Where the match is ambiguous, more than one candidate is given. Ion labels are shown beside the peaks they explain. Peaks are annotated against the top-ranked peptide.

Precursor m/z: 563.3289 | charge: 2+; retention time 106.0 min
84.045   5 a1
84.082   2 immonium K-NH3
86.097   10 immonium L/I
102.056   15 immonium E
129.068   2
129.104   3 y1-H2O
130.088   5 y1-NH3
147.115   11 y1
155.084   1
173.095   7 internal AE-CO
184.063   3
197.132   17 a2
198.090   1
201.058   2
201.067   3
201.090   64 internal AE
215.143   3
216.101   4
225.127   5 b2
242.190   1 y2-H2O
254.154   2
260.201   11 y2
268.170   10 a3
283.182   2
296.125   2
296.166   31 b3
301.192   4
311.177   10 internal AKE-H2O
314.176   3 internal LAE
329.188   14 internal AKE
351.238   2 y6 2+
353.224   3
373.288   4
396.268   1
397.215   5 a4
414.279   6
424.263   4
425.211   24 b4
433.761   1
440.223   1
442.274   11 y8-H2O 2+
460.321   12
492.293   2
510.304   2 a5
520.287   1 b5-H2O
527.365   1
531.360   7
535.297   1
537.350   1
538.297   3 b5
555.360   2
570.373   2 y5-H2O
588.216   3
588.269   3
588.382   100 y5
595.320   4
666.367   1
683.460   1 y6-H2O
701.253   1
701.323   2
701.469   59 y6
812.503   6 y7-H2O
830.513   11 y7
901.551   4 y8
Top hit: (-17.03)-QLAELAKELK
How sure: near certain, 99%
Calculated mass: 1124.6441 Da | Precursor mass error: -0.8 ppm | Share of listed intensity explained: 83% | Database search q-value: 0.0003

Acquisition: The sample is from Arabidopsis thaliana. Conditions of this sample: genotype: DCS3 overexpression (HA tag); treatment: immunoprecipitation bait DCS3 (HA tag). Proteolytic enzyme: trypsin. Peptides were fragmented with HCD and the spectra were recorded on Orbitrap Fusion.